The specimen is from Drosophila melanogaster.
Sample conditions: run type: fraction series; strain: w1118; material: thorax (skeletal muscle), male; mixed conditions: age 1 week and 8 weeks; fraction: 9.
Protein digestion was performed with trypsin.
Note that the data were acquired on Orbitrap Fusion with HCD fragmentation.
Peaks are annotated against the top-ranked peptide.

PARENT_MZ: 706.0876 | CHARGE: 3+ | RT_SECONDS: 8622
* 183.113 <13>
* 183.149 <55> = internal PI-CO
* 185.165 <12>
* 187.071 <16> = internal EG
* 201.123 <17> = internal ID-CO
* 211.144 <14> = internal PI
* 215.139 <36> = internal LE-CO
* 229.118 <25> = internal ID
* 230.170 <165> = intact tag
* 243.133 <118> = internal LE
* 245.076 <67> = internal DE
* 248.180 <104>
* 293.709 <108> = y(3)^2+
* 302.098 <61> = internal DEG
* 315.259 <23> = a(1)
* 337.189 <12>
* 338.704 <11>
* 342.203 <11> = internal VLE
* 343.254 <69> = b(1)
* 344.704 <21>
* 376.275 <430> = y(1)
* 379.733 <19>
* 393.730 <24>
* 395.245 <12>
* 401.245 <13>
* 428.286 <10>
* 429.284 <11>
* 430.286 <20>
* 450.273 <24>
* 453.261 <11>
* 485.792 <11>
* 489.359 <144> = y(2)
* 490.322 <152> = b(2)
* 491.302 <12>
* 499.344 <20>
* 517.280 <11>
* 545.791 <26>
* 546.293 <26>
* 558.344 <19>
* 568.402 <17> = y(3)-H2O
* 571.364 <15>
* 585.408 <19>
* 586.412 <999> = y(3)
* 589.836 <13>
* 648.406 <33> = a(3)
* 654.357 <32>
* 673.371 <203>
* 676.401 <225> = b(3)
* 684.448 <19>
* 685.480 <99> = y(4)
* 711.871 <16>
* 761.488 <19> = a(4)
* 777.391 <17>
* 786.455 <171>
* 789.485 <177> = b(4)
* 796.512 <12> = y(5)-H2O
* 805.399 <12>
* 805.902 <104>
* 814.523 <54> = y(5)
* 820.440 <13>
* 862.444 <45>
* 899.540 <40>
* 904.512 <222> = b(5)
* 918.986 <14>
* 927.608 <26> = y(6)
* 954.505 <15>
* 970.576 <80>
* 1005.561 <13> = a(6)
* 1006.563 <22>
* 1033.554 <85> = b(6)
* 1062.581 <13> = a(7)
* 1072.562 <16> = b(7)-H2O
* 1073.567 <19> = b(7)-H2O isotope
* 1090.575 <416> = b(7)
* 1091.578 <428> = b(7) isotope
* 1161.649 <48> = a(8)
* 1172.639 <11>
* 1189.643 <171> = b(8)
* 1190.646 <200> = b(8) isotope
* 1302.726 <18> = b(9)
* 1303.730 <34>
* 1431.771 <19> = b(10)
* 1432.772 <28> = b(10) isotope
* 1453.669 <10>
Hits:
  (tmt)-LFWIDEGVLEVPIK(tmt) 0.99
Modifications: a TMT 6/10/11-plex tag on the N-terminus and a TMT 6/10/11-plex tag on K14
Theoretical neutral mass: 2115.2386 Da
Precursor error: +1.1 ppm
Explained intensity: 78%
Bond coverage: 13 of 13
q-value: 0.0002
Source protein: Megalin, isoform A (mgl, A8JTM7)
Protein positions: 2014-2027
Taxon: Drosophila melanogaster